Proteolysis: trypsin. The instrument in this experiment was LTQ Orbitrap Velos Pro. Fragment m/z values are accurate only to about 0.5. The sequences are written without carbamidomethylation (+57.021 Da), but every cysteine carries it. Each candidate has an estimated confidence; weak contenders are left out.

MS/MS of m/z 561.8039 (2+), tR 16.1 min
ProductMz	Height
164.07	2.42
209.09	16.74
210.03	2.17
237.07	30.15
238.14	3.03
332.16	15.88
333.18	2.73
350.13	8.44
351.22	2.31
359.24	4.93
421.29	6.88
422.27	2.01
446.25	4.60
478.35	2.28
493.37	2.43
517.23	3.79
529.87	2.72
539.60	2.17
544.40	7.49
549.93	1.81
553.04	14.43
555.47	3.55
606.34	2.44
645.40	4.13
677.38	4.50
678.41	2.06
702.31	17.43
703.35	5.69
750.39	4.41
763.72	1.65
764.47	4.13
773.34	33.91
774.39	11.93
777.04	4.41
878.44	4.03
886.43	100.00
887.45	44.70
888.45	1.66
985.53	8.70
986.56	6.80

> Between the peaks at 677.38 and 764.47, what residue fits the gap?
The difference is 87.09, which corresponds to serine (S), residue mass 87.03.

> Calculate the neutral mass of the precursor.
The calculation (m/z − 1.00728) × 2 returns 1121.593 Da.

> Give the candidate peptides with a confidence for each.
HVIAGQASPSR
P(correct): 99%

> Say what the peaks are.
mz,ion
209.09,a2
237.07,b2
332.16,b3-18
350.13,b3
351.22,b3 13C
359.24,y3
421.29,b4
422.27,b4 13C
446.25,y4
478.35,b5
493.37,y10(2+)
517.23,y5
553.04,precursor-18(2+)
606.34,b6
645.40,y6
677.38,b7
678.41,b7 13C
702.31,y7
703.35,y7 13C
764.47,b8
773.34,y8
774.39,y8 13C
886.43,y9
887.45,y9 13C
985.53,y10
986.56,y10 13C

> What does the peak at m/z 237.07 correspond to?
m/z 237.07 = b2; the first 2 residues (HV), charge 1+.

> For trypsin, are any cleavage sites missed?
Missed sites: 0.

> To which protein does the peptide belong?
Cell surface glycolipoprotein MPT83 (mpt83, P9WNF3), residues 157 to 167.